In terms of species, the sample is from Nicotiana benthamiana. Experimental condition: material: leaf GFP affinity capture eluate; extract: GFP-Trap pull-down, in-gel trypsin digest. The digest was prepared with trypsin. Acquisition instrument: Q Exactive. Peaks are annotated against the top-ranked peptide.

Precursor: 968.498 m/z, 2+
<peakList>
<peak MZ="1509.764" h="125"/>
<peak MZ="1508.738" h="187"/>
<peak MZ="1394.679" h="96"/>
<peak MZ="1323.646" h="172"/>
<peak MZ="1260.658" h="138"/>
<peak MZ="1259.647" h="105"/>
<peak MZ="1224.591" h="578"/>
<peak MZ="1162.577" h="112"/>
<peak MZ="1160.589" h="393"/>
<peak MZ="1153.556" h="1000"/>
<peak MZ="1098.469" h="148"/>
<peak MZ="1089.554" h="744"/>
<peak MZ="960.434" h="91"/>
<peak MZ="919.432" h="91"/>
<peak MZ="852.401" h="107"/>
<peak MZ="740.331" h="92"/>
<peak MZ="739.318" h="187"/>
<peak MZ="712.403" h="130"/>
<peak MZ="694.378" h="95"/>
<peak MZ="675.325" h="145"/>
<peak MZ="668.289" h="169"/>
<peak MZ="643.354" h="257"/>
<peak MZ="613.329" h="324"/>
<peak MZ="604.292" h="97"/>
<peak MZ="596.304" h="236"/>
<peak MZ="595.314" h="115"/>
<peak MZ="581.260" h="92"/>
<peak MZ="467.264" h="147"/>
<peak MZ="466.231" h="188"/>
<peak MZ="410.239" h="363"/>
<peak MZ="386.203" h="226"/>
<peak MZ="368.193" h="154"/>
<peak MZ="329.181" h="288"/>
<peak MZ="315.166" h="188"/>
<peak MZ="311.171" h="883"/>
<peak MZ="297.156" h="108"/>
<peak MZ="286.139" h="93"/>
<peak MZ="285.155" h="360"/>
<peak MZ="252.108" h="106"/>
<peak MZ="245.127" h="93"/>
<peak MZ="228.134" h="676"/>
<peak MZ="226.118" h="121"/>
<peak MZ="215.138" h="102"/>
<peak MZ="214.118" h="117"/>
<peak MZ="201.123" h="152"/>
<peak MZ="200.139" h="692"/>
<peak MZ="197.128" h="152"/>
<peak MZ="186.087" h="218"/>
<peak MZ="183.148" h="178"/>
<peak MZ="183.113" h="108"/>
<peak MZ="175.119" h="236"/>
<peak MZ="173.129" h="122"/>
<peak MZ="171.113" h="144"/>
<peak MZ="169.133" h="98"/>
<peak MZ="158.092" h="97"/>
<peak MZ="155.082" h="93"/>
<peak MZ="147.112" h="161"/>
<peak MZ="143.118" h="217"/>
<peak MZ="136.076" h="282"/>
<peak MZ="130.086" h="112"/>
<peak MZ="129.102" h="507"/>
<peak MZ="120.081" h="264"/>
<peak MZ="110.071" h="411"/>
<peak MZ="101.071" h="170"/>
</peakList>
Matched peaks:
imm F: 120.081
y_1-H2O+: 129.102
y_1-NH3+: 130.086
int(AV-CO): 143.118
y_1+: 147.112
int(PG): 155.082
int(NA-CO): 158.092
int(AV): 171.113
int(TV-CO): 173.129
int(TV-H2O): 183.113
int(NA): 186.087
int(IT-H2O): 197.128
a_2+: 200.139
int(TV): 201.123
int(VN): 214.118
int(IT): 215.138
int(APG): 226.118
b_2+: 228.134
int(VNA): 285.155
int(TVN-H2O): 297.156
b_3-H2O+: 311.171
int(TVN): 315.166
b_3+: 329.181
int(TVNA): 386.203
b_4-H2O+: 410.239
y_4+: 466.231
y_5+: 581.260
b_6-H2O+: 595.314
b_6-NH3+: 596.304
y_12-NH3++: 604.292
b_6+: 613.329
y_6+: 668.289
b_7-H2O+: 694.378
b_7+: 712.403
y_7+: 739.318
y_8+: 852.401
y_11+: 1153.556
y_12+: 1224.591
y_13+: 1323.646
y_14+: 1394.679
y_15+: 1508.738
Rank 1: NITVNAVAPGFIASDMTSK
Estimated confidence: moderate, 75%
Other candidates: NITVNAVAPGFIASDM(+15.99)TAK - very weak, 15%
Another sequence also explains some of the peaks.
Neutral mass: 1934.981 Da